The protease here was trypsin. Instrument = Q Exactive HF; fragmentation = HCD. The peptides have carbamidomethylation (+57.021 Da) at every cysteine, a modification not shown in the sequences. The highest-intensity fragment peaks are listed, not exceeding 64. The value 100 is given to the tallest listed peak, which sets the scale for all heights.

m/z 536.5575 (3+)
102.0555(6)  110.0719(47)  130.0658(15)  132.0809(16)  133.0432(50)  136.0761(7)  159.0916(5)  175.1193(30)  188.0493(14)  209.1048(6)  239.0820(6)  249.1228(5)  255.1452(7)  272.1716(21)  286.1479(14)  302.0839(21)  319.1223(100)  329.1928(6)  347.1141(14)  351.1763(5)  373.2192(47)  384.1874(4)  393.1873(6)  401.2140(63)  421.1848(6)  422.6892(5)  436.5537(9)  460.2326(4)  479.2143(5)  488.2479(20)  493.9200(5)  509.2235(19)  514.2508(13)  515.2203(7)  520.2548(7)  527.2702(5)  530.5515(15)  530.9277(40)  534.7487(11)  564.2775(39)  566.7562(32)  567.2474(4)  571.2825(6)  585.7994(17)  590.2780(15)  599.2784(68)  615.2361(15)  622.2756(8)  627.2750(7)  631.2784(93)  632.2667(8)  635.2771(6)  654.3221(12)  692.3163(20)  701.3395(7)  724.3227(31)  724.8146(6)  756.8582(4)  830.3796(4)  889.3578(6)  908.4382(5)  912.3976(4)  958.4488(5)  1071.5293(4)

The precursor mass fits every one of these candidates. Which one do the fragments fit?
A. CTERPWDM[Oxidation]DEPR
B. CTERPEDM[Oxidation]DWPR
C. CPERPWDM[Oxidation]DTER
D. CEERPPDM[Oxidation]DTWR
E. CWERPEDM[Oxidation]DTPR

The answer is E, CWERPEDM[Oxidation]DTPR.

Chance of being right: 0.99
Peak annotations: 175.12 is y1 | 272.17 is y2 | 373.22 is y3 | 488.25 is y4 | 635.28 is y5 | 566.76 is y9++ | 631.28 is y10++ | 421.18 is y10+++ | 724.32 is y11++ | 347.11 is b2 | 632.27 is b4 | 255.15 is y2-NH3 | 571.28 is y5-CH4SO | 599.28 is y10-CH4SO++ | 622.28 is y10-H2O++ | 692.32 is y11-CH4SO++ | 615.24 is b4-NH3 | 133.04 is a1 | 319.12 is a2 | 530.55 is prec-H2O+++ | 102.06 is Imm-E | 159.09 is Imm-W
Looks chimeric with: ETAHVLQEHYPER (3+, m/z 536.93): 401.21 is y3 | 564.28 is y4 | 701.34 is y5 | 830.38 is y6 | 1071.53 is y8